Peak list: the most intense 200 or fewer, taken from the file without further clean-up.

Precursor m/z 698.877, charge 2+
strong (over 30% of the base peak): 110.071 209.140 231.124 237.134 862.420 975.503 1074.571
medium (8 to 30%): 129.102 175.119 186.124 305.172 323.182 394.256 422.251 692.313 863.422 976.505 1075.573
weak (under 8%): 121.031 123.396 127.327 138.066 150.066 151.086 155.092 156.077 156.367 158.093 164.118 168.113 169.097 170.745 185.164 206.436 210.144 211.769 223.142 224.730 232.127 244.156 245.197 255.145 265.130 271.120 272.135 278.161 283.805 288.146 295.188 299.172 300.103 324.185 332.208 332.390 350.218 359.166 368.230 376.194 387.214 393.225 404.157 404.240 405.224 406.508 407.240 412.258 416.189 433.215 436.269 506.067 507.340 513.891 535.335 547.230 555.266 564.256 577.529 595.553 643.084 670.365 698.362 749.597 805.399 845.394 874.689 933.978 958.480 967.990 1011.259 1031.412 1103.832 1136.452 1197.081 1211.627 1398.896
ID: GKHVIGLQMGSNR
Est. probability: 99%
Modified residues: none
Intensity explained: 78%
Cleavages seen: 11 of 12
Source protein: Transgelin (TAGLN, Q01995)
Neutral mass: 1395.739 Da
Residues whose order the peaks leave open: S11-N12
Assigned peaks: 175.119 (y1+), 376.194 (y3+), 433.215 (y4+), 564.256 (y5+), 692.313 (y6+), 805.399 (y7+), 862.420 (y8+), 975.503 (y9+), 1074.571 (y10+), 1211.627 (y11+), 670.365 (y12++), 186.124 (b2+), 323.182 (b3+), 422.251 (b4+), 535.335 (b5+), 158.093 (y1-NH3+), 272.135 (y2-NH3+), 359.166 (y3-NH3+), 416.189 (y4-NH3+), 547.230 (y5-NH3+), 845.394 (y8-NH3+), 958.480 (y9-NH3+), 168.113 (b2-H2O+), 169.097 (b2-NH3+), 305.172 (b3-H2O+), 404.240 (b4-H2O+), 405.224 (b4-NH3+), 295.188 (a3+), 394.256 (a4+), 507.340 (a5+), 209.140 (internal HV-CO), 237.134 (internal HV), 299.172 (internal GLQ), 350.218 (internal HVI), 404.157 (internal QMGS), 407.240 (internal HVIG), 412.258 (internal IGLQ), 110.071 (imm(H)), 210.144 (internal HV-CO iso1), 324.185 (b3+ iso1), 863.422 (y8+ iso1), 976.505 (y9+ iso1), 1075.573 (y10+ iso1)

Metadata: This one is from Homo sapiens. Experimental condition: clinical group: histologically normal; time: adult; material: rectum; extract: basic reversed-phase peptide fractionation; method: basic reversed-phase fractionation, LTQ Orbitrap Elite; fraction: 14. Peptide fragmentation: HCD.